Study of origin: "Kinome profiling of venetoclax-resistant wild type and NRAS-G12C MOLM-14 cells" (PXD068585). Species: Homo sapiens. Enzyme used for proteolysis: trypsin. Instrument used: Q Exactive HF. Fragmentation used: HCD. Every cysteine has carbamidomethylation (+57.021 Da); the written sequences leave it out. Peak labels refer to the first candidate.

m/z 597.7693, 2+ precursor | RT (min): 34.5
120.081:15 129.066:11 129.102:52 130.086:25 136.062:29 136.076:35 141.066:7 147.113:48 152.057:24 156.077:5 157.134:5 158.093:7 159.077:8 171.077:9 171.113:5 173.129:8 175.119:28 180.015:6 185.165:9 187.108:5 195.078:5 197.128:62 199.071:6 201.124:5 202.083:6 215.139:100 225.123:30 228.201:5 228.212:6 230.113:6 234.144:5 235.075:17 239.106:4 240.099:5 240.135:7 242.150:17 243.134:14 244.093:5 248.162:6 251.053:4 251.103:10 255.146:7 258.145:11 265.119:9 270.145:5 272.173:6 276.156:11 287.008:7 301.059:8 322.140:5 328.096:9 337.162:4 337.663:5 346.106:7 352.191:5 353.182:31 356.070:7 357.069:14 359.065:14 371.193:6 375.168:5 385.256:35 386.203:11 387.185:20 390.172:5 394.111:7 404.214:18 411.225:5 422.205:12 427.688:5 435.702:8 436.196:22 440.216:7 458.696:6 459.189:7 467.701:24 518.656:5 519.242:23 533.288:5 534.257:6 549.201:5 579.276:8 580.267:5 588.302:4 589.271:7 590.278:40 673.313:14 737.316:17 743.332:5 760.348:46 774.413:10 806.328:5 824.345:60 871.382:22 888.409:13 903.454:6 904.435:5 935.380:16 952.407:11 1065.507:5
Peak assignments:
y1-18	129.102
y1-17	130.086
y1	147.113
a2	215.139
b2-18	225.123
b2	243.134
y2-18	258.145
y2	276.156
b3-18	353.182
b3	371.193
y3-18	386.203
y3-17	387.185
y3	404.214
b4-18	440.216
y8-18(2+)	467.701
y4	519.242
y5	590.278
y6-64	673.313
y6	737.316
y7-64	760.348
y7-18	806.328
y7	824.345
y8-64	888.409
y8-17	935.380
y8	952.407
Best match: ELQSM(ox)ADQEK, confident
Modifications: oxidation on M5
Matched intensity: 47%
Protein: Pyrroline-5-carboxylate reductase 2 (PYCR2, Q96C36)
Position in protein: 267-276
Observed mass: 1193.524 Da
Order not shown by the fragments: E1-L2